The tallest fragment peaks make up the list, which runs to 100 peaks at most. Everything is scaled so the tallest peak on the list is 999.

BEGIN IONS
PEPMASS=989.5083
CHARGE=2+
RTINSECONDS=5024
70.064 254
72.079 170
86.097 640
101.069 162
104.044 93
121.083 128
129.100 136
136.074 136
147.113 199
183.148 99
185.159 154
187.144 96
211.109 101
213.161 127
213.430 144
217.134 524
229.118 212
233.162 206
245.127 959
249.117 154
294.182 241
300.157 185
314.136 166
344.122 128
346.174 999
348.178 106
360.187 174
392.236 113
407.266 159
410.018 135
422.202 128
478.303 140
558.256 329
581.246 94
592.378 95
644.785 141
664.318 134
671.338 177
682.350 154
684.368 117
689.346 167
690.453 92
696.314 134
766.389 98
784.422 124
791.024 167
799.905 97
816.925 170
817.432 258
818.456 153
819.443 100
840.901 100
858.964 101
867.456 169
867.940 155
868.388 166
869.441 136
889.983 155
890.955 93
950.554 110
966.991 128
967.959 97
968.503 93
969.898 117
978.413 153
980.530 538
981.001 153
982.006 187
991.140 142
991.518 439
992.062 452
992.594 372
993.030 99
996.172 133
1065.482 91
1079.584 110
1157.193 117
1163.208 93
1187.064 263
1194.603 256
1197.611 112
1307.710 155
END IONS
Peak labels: 147.113: y1 | 294.182: y2 | 407.266: y3 | 478.303: y4 | 690.453: y6 | 950.554: y8 | 1079.584: y9 | 1194.603: y10 | 1307.710: y11 | 816.925: y14 2+ | 867.456: y15 2+ | 245.127: b2 | 346.174: b3 | 558.256: b5 | 671.338: b6 | 784.422: b7 | 217.134: a2 | 980.530: parent-H2O 2+ | 981.001: parent-NH3 2+ | 213.161: internal-VL | 229.118: internal-DL | 314.136: internal-TPD | 70.064: Imm-P | 72.079: Imm-V | 86.097: Imm-L/I | 817.432: y14 2+ isotope
Matches:
1. PFTPDLIDEMEVLALFK, 0.99
PTMs: none | Theoretical neutral mass: 1977.0169 Da | Error: -7.5 ppm | Bonds covered: 12 of 16 | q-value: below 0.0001 | Protein: TIGR02647 family protein (PP_0181, Q88RE9) | Location: 2-18 | Species: Pseudomonas putida | Precursor neutral mass: 1977.002 Da

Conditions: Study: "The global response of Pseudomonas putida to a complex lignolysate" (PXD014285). The origin of the sample is Pseudomonas putida KT2440. Sample conditions: strain: KT2440; material: cell pellet; time: 10 hours. Digested with trypsin. What were the spectra measured on? 6550 iFunnel Q-TOF LC/MS.